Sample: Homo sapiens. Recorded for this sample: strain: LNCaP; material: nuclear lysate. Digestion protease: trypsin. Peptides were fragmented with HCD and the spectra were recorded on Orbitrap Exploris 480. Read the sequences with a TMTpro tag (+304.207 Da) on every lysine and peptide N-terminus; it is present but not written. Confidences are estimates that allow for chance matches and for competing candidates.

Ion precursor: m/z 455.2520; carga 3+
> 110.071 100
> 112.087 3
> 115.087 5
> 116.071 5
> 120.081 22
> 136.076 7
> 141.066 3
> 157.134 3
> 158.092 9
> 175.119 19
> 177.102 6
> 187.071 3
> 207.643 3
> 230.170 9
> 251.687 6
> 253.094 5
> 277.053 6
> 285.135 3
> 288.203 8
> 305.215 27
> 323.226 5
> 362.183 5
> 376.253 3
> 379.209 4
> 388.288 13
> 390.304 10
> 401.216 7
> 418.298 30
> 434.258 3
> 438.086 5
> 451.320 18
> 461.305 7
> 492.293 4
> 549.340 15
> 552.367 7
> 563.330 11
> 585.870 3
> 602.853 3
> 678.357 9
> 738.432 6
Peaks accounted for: 175.119 -> y1 +R, 379.209 -> y3 +GF, 492.293 -> y4 +I, 563.330 -> y5 +A, 678.357 -> y6 +D, 418.298 -> b1 +I, 549.340 -> b2 +M, 401.216 -> b4++ +HD, 158.092 -> y1-NH3, 362.183 -> y3-NH3, 390.304 -> a1, 187.071 -> internal DA, 253.094 -> internal HD, 110.071 -> immonium H, 112.087 -> immonium R-NH3, 120.081 -> immonium F, 305.215 -> intact tag
Best hit: IMHDAIGFR (99%)
Mods: only the fixed ones
Molecular formula: C55[13C]7H99N15[15N]2O15S
Precursor mass error: -4.5 ppm
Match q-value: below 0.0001
From protein: Bis(monoacylglycero)phosphate synthase CLN5 (CLN5, O75503)
Organism: Homo sapiens
Order not fixed by the main ion series: G7-F8